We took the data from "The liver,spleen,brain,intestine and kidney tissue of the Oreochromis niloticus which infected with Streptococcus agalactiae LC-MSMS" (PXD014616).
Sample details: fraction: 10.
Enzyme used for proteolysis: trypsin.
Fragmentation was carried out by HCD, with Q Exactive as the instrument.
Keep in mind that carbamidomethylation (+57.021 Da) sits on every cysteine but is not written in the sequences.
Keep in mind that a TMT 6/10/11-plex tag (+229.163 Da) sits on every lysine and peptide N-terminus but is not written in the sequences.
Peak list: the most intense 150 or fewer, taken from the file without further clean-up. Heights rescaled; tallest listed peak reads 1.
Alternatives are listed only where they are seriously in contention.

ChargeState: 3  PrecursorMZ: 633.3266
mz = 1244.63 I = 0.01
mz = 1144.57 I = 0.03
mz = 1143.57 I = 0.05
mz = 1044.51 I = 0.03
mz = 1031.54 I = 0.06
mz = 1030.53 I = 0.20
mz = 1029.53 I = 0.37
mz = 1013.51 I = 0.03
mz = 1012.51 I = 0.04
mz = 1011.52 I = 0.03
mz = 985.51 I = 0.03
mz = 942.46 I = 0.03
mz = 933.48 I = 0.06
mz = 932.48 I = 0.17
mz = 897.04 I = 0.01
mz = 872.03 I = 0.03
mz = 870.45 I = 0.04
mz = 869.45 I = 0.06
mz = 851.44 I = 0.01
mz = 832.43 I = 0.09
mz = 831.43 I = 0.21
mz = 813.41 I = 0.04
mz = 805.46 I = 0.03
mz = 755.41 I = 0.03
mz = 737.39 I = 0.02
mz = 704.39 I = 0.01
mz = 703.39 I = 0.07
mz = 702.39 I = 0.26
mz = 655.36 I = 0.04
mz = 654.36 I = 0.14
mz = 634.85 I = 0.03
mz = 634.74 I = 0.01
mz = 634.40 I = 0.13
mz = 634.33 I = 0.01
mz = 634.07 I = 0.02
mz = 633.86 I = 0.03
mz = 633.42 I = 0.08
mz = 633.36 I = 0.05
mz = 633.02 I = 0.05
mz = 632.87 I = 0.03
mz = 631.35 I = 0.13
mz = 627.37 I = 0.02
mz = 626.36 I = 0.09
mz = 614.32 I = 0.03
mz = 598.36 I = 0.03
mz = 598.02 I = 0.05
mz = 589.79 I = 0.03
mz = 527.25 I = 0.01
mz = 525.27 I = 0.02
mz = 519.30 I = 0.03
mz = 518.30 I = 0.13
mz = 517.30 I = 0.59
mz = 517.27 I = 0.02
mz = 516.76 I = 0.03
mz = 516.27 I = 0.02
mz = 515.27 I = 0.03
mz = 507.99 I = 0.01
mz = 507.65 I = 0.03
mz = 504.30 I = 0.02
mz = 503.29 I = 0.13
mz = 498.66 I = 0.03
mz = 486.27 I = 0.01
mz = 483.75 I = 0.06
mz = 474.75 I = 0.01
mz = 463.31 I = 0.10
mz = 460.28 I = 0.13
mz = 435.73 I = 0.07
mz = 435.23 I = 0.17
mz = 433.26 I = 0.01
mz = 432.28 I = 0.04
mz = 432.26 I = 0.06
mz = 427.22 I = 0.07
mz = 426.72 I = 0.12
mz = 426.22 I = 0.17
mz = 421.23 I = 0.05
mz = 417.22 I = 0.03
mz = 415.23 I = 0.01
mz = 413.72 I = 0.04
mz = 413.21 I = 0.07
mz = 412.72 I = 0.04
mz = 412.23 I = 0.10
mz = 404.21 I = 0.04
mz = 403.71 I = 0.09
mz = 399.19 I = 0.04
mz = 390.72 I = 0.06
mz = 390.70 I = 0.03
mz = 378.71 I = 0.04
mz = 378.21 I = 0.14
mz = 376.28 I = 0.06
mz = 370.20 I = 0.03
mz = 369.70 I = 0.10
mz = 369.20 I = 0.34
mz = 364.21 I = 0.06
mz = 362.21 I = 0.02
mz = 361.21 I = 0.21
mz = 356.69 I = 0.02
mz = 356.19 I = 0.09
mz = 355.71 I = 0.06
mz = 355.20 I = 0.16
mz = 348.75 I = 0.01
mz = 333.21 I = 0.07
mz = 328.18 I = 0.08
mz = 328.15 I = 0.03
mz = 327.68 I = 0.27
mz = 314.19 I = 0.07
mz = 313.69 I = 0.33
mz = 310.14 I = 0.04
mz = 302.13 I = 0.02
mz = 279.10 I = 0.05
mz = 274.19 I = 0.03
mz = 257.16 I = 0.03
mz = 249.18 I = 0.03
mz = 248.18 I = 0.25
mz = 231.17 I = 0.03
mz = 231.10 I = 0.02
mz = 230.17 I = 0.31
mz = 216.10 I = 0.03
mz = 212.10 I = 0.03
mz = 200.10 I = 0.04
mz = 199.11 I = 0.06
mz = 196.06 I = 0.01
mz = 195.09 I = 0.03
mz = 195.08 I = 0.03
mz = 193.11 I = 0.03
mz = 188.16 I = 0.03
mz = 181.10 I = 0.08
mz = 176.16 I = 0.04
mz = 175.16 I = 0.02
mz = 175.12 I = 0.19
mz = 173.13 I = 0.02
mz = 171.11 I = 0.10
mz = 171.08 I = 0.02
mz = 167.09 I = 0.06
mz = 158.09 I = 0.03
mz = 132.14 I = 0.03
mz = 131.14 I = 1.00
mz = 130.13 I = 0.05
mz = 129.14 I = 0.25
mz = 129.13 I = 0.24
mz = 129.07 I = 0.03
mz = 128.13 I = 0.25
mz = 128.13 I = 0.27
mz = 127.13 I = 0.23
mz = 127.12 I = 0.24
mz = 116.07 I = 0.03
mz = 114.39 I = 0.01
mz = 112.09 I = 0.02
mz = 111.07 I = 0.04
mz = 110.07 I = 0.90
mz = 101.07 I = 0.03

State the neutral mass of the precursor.
1896.958 Da. Working: subtract the proton mass 1.00728 from the m/z, then multiply by 3.

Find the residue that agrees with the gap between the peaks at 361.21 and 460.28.
With a residue mass of 99.07, valine (V) matches the gap of 99.07.

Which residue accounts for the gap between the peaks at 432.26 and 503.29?
That is a gap of 71.03, so it matches alanine (A) (residue mass 71.04).

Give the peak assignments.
{"175.12": "y1 +R", "274.19": "y2 +V", "432.26": "y4 +GT", "503.29": "y5 +A", "631.35": "y6 +Q", "702.39": "y7 +A", "831.43": "y8 +E", "932.48": "y9 +T", "1029.53": "y10 +P", "515.27": "y10 2+", "1143.57": "y11 +N", "1244.63": "y12 +T", "361.21": "b1 +M", "460.28": "b2 +V", "517.30": "b3 +G", "654.36": "b4 +H", "327.68": "b4 2+", "755.41": "b5 +T", "378.21": "b5 2+", "869.45": "b6 +N", "435.23": "b6 2+", "483.75": "b7 2+ +P", "158.09": "y1-NH3", "257.16": "y2-NH3", "415.23": "y4-NH3", "486.27": "y5-NH3", "614.32": "y6-NH3", "813.41": "y8-H2O", "1011.52": "y10-H2O", "1012.51": "y10-NH3", "737.39": "b5-H2O", "369.20": "b5-H2O 2+", "851.44": "b6-H2O", "426.22": "b6-H2O 2+", "426.72": "b6-NH3 2+", "474.75": "b7-H2O 2+", "525.27": "b8-H2O 2+", "589.79": "b9-H2O 2+", "333.21": "a1", "432.28": "a2", "626.36": "a4", "129.07": "internal-AG", "167.09": "internal-GH-CO", "171.11": "internal-PT-CO", "181.10": "internal-PT-H2O", "195.09": "internal-GH", "199.11": "internal-PT", "200.10": "internal-AQ", "212.10": "internal-NP", "216.10": "internal-TN", "231.10": "internal-TE", "302.13": "internal-TEA", "310.14": "internal-PTE-H2O", "328.15": "internal-PTE", "399.19": "internal-PTEA", "527.25": "internal-PTEAQ", "101.07": "immonium Q", "110.07": "immonium H", "112.09": "immonium R-NH3", "230.17": "cleaved tag", "127.12": "reporter ion", "127.13": "reporter ion", "128.13": "reporter ion", "128.13": "reporter ion", "129.13": "reporter ion", "129.14": "reporter ion", "130.13": "reporter ion", "131.14": "reporter ion", "111.07": "immonium H 13C", "132.14": "reporter ion 13C", "231.17": "cleaved tag 13C", "328.18": "b4 2+ 13C", "362.21": "b1 13C", "369.70": "b5-H2O 2+ 13C", "370.20": "b5-H2O 2+ 13C2", "378.71": "b5 2+ 13C", "427.22": "b6-NH3 2+ 13C", "433.26": "y4 13C", "435.73": "b6 2+ 13C", "504.30": "y5 13C", "518.30": "b3 13C", "627.37": "a4 13C", "655.36": "b4 13C", "703.39": "y7 13C", "704.39": "y7 13C2", "832.43": "y8 13C", "870.45": "b6 13C", "933.48": "y9 13C", "1013.51": "y10-NH3 13C", "1030.53": "y10 13C", "1031.54": "y10 13C2", "1144.57": "y11 13C"}

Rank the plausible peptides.
- MVGHTNPTEAQAGTVR [secure]

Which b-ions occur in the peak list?
b1, b2, b3, b4, b5, b6 and b7.

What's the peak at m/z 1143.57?
At m/z 1143.57 the ion is y11, which denotes the last 11 residues (NPTEAQAGTVR), charge 1+.

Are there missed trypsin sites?
No missed sites.